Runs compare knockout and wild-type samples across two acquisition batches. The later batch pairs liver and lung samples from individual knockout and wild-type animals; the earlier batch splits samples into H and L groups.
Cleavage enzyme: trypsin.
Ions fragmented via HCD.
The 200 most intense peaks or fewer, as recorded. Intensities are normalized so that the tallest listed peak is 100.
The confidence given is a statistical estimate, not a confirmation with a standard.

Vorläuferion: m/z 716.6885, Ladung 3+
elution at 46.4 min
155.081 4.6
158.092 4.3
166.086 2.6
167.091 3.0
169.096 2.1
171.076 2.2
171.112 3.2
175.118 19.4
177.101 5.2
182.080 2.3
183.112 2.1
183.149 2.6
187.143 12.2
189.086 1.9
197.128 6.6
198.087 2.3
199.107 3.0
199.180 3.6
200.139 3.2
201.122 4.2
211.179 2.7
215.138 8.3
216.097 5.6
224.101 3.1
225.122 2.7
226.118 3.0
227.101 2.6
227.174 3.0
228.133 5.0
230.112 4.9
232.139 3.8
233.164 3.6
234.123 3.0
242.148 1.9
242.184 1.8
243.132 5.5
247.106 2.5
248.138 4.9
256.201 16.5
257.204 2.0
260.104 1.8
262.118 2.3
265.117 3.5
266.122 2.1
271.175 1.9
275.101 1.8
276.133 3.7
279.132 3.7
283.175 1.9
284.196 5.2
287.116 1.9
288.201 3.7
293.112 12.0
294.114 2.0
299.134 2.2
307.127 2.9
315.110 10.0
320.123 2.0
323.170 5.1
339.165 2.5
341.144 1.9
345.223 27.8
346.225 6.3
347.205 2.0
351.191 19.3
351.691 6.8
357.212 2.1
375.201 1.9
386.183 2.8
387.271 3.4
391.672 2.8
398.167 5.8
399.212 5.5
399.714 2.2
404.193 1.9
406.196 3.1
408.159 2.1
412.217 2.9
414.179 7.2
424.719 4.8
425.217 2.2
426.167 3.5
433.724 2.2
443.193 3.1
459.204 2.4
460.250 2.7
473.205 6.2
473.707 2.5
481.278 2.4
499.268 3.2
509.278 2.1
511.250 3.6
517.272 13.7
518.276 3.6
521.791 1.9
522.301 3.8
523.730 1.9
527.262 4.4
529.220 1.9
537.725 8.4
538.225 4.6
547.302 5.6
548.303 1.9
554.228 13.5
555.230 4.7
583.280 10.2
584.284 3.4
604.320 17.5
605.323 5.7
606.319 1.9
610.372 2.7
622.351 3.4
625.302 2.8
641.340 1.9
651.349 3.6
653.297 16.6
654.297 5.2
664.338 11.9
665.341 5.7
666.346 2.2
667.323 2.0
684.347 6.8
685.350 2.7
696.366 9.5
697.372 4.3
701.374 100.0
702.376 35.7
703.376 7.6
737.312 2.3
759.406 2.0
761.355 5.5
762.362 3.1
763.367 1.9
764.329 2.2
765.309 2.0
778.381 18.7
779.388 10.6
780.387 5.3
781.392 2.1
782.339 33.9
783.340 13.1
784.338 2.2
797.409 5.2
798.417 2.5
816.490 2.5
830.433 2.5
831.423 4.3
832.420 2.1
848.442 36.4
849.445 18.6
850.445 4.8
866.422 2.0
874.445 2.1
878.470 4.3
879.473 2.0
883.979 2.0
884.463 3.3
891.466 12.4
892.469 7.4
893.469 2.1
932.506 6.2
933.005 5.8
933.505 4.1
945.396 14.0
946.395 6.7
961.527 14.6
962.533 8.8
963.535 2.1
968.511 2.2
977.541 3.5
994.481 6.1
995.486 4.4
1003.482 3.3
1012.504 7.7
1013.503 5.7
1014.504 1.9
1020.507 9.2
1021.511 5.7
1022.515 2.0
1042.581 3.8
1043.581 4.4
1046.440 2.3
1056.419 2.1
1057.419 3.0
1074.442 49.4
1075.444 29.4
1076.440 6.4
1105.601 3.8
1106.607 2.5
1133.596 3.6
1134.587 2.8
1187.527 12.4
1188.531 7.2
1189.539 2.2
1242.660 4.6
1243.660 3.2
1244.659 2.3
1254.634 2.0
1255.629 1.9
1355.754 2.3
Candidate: GSSH(cam)QVEYEILFPGC(cam)VLR (weak, 40%); else (cam)-GSSHQVEYEILFPGC(cam)VLR (very weak, 35%)
The fragments leave the site open.
Ions assigned (best match):
m/z 701.37: y6
m/z 1074.44: b9
m/z 848.44: y7
m/z 702.38: y6 iso1
m/z 782.34: b7
m/z 1075.44: b9 iso1
m/z 175.12: y1
m/z 351.19: y6++
m/z 849.45: y7 iso1
m/z 604.32: y5
m/z 653.30: b6
m/z 961.53: y8
m/z 945.40: b8
m/z 554.23: b5
m/z 783.34: b7 iso1
m/z 1187.53: b10
m/z 293.11: internal EY
m/z 315.11: internal PGC(cam)
m/z 962.53: y8 iso1
m/z 537.73: b9++
m/z 215.14: internal EI-CO
m/z 703.38: y6 iso2
m/z 414.18: internal PGC(cam)V
m/z 1188.53: b10 iso1
m/z 351.69: y6++ iso1
m/z 684.35: y6-NH3
m/z 946.40: b8 iso1
m/z 1076.44: b9 iso2
m/z 473.21: b8++
m/z 605.32: y5 iso1
m/z 547.30: y4
m/z 243.13: internal EI
m/z 654.30: b6 iso1
m/z 228.13: internal QV
m/z 424.72: y7++
m/z 850.45: y7 iso2
m/z 555.23: b5 iso1
m/z 538.23: b9++ iso1
m/z 155.08: internal PG
m/z 527.26: internal PGC(cam)VL
m/z 158.09: y1-NH3
m/z 831.42: y7-NH3
m/z 288.20: y2
m/z 199.18: internal IL-CO
m/z 265.12: internal EY-CO
m/z 426.17: b4
m/z 387.27: y3
m/z 200.14: internal QV-CO
m/z 406.20: internal YEI
m/z 1057.42: b9-NH3
m/z 227.17: internal IL
m/z 391.67: b7++
m/z 625.30: a6
m/z 685.35: y6-NH3 iso1
m/z 225.12: internal EI-H2O
m/z 473.71: b8++ iso1
m/z 1189.54: b10 iso2
m/z 784.34: b7 iso2
m/z 764.33: b7-H2O
m/z 425.22: y7++ iso1
m/z 832.42: y7-NH3 iso1
m/z 408.16: b4-H2O
m/z 963.54: y8 iso2
m/z 1056.42: b9-H2O
m/z 294.11: internal EY iso1
m/z 765.31: b7-NH3
m/z 271.18: y2-NH3
m/z 548.30: y4 iso1
m/z 275.10: internal EY-H2O
m/z 260.10: internal C(cam)V